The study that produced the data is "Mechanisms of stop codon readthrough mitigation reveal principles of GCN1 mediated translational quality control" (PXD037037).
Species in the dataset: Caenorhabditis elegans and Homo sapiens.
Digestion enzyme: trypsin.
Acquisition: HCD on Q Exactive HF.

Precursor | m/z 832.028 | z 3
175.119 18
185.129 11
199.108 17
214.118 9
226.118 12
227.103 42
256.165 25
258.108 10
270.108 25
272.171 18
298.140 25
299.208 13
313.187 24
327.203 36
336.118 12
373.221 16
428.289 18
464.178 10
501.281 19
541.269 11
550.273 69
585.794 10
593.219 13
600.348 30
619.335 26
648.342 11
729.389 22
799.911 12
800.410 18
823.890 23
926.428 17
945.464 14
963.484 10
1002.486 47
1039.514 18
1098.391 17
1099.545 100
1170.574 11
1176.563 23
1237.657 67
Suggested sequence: DGYQEFDNEPEAPGDTEVQTPR (confidence 99%)
Modified residues: none
Formula: C105H152N28O43
Calculated monoisotopic mass: 2493.0568 Da
Source protein: Amino acid transporter transmembrane domain-containing protein (slc-36.1, O45936)
Organism: Caenorhabditis elegans
Assigned peaks: 175.119 = y1, 272.171 = y2, 373.221 = y3, 501.281 = y4, 600.348 = y5, 729.389 = y6, 945.464 = y8, 1002.486 = y9, 1099.545 = y10, 550.273 = y10^2, 1170.574 = y11, 585.794 = y11^2, 336.118 = b3, 464.178 = b4, 593.219 = b5, 1098.391 = b9, 541.269 = y10-18^2, 199.108 = internal-TP, 226.118 = internal-APG, 227.103 = internal-EP, 258.108 = internal-QE, 270.108 = internal-PGD, 298.140 = internal-PEA